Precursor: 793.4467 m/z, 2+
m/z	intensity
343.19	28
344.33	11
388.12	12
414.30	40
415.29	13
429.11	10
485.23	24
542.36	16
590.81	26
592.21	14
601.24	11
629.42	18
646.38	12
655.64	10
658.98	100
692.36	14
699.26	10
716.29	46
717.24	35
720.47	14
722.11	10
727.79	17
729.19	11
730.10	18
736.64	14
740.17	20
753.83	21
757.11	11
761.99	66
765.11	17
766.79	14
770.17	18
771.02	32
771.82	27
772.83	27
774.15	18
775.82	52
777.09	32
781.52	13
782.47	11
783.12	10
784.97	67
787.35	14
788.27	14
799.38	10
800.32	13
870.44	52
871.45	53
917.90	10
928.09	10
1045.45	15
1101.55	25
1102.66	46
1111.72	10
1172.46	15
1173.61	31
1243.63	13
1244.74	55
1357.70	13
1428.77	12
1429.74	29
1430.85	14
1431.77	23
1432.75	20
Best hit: [TMT6plex]-LAAGSK[Acetyl]APASAQSR
Estimated probability: 99%
Other possibilities: none
Molecular formula: C64[13C]4H117N20[15N]O22
Calculated mass: 1584.8787 Da
Error: +0.1 ppm
Share of listed intensity explained: 22%
Protein match: Sterol regulatory element-binding protein 1 (SREBF1, P36956)
Residues: 308-321
Neutral mass: 1584.879 Da
Peak assignments: 716.29 is y7 | 787.35 is y8 | 1101.55 is y11 | 1172.46 is y12 | 1243.63 is y13 | 343.19 is b1 | 414.30 is b2 | 485.23 is b3 | 542.36 is b4 | 629.42 is b5 | 799.38 is b6 | 870.44 is b7 | 699.26 is y7-NH3 | 601.24 is y6-H2O or a5 | 415.29 is b2 iso1

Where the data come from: Derived from Homo sapiens. Experimental condition: material: cells; health: high grade serous ovarian cancer; extract: acetyl-lysine peptide enrichment (acetylome); multiplexed conditions: cell line pairs (platinum-sensitive and resistant), carboplatin 8 h, 24 h or vehicle, plus bridge channel. The protease used was trypsin. Peptides were fragmented with CID and the spectra were recorded on Orbitrap Fusion. Expect fragment mass errors of up to 0.5 m/z.